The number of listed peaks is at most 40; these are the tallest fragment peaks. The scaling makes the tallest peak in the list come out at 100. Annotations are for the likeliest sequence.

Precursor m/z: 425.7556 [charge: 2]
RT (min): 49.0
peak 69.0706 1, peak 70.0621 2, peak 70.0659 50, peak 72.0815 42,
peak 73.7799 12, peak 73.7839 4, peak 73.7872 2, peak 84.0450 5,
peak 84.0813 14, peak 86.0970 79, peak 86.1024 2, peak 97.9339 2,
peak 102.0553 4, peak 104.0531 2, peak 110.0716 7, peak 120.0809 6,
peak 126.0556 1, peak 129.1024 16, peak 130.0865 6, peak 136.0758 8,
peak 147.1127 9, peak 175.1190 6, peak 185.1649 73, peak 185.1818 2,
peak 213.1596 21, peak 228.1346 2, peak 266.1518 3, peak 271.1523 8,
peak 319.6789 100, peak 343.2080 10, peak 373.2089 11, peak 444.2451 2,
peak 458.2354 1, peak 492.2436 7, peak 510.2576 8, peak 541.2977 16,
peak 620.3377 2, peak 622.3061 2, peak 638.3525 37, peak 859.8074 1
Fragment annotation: 70.0659: Imm-P, 72.0815: Imm-V, 84.0450: Imm-E-H2O, 84.0813: Imm-K-NH3, 86.0970: Imm-L/I, 102.0553: Imm-E, 129.1024: y1-H2O+, 130.0865: y1-NH3+, 147.1127: y1+, 185.1649: a2+, 213.1596: b2+, 266.1518: int PPA, 271.1523: y5++, 319.6789: y6++, 373.2089: y3+, 444.2451: y4+, 492.2436: int PPAPE, 541.2977: y5+, 620.3377: y6-H2O+, 638.3525: y6+
Interpretation: IVPPAPEK
Certainty: firm
Modifications: none
Elemental formula: C40H67N9O11
Calculated monoisotopic mass: 849.4960 Da
Explained intensity: 86%
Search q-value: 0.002
Observed mass: 849.497 Da
Residues whose order the peaks leave open: I1-V2, P6-E7

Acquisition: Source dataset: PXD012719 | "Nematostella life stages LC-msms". organism=Nematostella vectensis. The digestion used trypsin. MS instrument: Q Exactive | fragmentation: HCD.